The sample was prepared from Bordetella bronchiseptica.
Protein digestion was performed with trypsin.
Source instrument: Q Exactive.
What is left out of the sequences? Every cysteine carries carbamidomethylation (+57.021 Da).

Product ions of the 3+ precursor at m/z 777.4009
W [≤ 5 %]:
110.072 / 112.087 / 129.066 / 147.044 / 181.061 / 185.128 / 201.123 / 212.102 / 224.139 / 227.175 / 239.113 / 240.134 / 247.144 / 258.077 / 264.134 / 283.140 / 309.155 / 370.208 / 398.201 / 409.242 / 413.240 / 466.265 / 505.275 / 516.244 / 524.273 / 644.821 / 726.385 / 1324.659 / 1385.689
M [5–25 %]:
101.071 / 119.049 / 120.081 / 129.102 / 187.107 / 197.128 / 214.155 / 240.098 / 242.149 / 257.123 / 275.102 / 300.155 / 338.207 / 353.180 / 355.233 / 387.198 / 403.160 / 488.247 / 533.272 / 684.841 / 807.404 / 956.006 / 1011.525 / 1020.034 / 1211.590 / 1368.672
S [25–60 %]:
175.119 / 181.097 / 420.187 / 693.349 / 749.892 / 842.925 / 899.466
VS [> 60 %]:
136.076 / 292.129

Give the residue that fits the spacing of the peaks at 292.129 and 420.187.
The peaks are 128.058 apart, matching glutamine (Q) with residue mass 128.059.

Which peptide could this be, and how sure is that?
YQQLLADLPGGACTVTVRPDR (confidence 99%)

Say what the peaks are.
| m/z | ion |
|---|---|
| 101.071 | immonium Q |
| 112.087 | immonium R-NH3 |
| 129.066 | int(GA) |
| 136.076 | immonium Y |
| 175.119 | y1 |
| 185.128 | int(LA) |
| 201.123 | int(TV) |
| 212.102 | int(PGG) |
| 214.155 | int(QL-CO) |
| 227.175 | int(LL) |
| 242.149 | int(QL) |
| 257.123 | int(QQ) |
| 264.134 | a2 |
| 275.102 | b2-NH3 |
| 283.140 | int(PGGA) |
| 292.129 | b2 |
| 300.155 | int(LAD) |
| 355.233 | int(QLL) |
| 370.208 | int(QQL) |
| 387.198 | y3 |
| 403.160 | b3-NH3 |
| 413.240 | int(LLAD) |
| 420.187 | b3 |
| 505.275 | a4 |
| 516.244 | b4-NH3 |
| 533.272 | b4 |
| 644.821 | y12++ |
| 684.841 | y13-NH3++ |
| 693.349 | y13++ |
| 726.385 | y6-NH3 |
| 749.892 | y14++ |
| 807.404 | y15++ |
| 842.925 | y16++ |
| 899.466 | y17++ |
| 956.006 | y18++ |
| 1011.525 | y19-NH3++ |
| 1020.034 | y19++ |
| 1368.672 | y13-NH3 |
| 1385.689 | y13 |

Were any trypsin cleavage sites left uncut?
It has none.